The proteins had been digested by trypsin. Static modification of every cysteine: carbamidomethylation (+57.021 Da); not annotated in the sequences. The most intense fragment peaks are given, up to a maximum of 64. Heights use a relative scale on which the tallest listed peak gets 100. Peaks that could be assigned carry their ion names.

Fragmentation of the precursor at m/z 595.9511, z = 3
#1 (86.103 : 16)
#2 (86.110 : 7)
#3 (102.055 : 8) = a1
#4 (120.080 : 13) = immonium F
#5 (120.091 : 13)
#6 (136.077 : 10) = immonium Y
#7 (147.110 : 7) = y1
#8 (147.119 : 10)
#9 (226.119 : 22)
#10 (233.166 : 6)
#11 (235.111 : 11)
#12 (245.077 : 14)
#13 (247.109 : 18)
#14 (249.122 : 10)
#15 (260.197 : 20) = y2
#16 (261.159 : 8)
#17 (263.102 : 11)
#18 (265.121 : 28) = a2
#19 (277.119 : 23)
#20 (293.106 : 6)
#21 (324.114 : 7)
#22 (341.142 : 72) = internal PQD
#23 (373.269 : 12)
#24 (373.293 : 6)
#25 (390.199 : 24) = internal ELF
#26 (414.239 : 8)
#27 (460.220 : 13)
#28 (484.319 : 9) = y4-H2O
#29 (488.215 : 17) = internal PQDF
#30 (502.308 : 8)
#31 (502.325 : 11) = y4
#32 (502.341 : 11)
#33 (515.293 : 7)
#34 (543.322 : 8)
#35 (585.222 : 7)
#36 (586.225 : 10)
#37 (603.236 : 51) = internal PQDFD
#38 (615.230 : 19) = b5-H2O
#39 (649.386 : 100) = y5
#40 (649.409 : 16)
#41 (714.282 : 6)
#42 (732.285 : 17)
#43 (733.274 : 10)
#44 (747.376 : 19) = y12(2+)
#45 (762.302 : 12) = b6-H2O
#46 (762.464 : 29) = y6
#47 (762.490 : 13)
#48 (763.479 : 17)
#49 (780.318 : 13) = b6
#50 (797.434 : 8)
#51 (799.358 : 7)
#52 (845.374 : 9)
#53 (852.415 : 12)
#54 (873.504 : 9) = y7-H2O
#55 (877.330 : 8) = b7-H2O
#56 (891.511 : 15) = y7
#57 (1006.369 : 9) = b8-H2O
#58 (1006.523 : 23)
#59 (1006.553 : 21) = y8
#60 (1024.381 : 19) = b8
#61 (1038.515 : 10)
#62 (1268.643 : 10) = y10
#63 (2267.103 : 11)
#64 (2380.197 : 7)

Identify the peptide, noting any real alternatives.
1. EYPQDFDELFEILK - 99%

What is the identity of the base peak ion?
m/z 649.386, ion y5, the last 5 residues (FEILK), charge 1+.

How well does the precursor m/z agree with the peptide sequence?
Theoretical m/z 595.9576; mass error -10.9 ppm.

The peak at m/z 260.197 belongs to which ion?
Peak at m/z 260.197, assigned y2: the last 2 residues (LK), charge 1+.